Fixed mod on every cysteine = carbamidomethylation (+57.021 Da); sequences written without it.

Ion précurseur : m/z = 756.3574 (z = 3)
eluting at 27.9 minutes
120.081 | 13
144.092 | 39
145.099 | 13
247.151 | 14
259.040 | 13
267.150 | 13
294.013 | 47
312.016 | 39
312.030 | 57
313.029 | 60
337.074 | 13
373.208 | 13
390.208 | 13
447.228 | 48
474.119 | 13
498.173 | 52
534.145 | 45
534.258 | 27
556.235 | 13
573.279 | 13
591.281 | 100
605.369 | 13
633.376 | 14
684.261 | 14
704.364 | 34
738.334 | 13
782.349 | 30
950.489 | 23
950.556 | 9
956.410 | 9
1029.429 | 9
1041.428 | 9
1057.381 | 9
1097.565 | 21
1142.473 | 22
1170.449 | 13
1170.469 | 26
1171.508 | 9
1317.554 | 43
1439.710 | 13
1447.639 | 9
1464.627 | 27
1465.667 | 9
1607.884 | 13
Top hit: YIEEM(+15.99)GGM(+15.99)NIFFVLGSGGSAR
Conf.: very likely
Lower-ranked matches: none
Modifications: oxidation on M5 and oxidation on M8; Theoretical neutral mass: 2266.0398 Da; Share of listed intensity explained: 40%; Precursor neutral mass: 2266.050 Da; Stretches of unproven order: Y1-N9, G18-R21
Ions assigned: {"y4": 390.21, "y5 +G": 447.23, "y6 +S": 534.26, "y7 +G": 591.28, "y8 +L": 704.36, "y10 +FV": 950.49, "y11 +F": 1097.57, "b9": 1057.38, "b10 +I": 1170.47, "b11 +F": 1317.55, "b12 +F": 1464.63, "y7-H2O": 573.28, "a10": 1142.47, "imm(F)": 120.08}

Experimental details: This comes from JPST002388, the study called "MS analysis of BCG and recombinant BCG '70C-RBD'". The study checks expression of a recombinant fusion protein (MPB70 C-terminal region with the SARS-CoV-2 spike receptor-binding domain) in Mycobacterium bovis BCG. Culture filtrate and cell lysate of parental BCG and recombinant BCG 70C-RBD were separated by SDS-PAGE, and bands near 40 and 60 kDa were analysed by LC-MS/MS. Recorded for this sample: organism: Mycobacterium bovis BCG; medium: Sauton medium; extract: SDS-PAGE gel band, in-gel trypsin digest. The proteins had been digested by trypsin. Instrument = TripleTOF 5600.